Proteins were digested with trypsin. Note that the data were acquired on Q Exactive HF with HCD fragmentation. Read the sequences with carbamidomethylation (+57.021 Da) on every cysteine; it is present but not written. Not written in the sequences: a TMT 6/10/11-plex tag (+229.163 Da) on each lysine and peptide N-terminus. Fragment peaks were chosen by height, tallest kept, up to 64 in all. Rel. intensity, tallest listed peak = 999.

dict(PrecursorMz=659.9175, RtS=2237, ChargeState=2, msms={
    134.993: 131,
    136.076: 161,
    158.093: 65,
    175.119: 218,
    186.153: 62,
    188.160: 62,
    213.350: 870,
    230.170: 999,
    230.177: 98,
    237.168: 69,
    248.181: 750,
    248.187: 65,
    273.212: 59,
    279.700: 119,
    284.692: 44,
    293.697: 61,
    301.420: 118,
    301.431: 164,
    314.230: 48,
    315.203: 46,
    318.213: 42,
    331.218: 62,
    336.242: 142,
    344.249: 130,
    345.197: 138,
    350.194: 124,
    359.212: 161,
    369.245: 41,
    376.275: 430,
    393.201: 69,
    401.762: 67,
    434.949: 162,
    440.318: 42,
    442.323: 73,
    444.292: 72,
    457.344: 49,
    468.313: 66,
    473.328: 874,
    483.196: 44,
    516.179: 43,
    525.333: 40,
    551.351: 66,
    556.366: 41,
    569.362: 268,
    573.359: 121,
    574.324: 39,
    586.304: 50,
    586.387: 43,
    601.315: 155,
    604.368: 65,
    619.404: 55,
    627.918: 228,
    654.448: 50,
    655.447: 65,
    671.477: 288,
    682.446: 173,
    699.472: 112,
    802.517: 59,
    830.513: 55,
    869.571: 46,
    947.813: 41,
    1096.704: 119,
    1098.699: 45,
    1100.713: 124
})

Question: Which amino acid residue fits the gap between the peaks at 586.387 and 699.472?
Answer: The spacing comes out at 113.085. That corresponds to leucine or isoleucine (L/I), residue mass 113.084.

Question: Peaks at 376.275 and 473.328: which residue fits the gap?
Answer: The gap equals 97.053 and corresponds to proline (P), which has a residue mass of 97.053.

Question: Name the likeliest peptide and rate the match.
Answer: RVTIM[+15.9949]PK
ID confidence: 0.98
Competing matches: none in contention

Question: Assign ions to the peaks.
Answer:
230.17 → whole tag
376.28 → y1
457.34 → a2
468.31 → b2-NH3
473.33 → y2
556.37 → y3-CH4SO
569.36 → b3-NH3
586.39 → b3
627.92 → prec-CH4SO^2+
671.48 → a4
682.45 → b4-NH3
699.47 → b4
869.57 → y6-CH4SO

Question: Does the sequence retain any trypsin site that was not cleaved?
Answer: The missed-cleavage count is 1, with no cut after R1.

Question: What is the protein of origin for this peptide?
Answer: Histone H3.3 (H3-3a, P84244), residues 117 to 123 (shared; other genes: 9).